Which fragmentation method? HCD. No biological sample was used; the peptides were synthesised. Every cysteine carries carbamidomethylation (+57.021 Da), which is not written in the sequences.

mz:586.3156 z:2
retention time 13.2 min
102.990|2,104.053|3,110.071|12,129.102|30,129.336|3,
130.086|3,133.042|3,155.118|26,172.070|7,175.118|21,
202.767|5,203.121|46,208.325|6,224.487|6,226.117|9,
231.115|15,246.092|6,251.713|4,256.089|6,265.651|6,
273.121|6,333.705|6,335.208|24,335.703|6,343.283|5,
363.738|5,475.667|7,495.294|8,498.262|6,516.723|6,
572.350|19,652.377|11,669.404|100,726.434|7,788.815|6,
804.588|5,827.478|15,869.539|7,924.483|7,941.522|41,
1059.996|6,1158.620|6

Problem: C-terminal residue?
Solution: R, that is, arginine.

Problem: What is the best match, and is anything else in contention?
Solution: VMNGTPPATKR
ID confidence: 99%
Alternatives: none close

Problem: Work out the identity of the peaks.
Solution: 175.118 y1; 572.350 y5; 669.404 y6; 335.208 y6++; 827.478 y8; 941.522 y9; 231.115 b2; 652.377 y6-NH3; 924.483 y9-NH3; 203.121 a2; 172.070 NG internal; 246.092 MN internal; 273.121 NGT internal; 495.294 PPATK internal; 104.053 imm M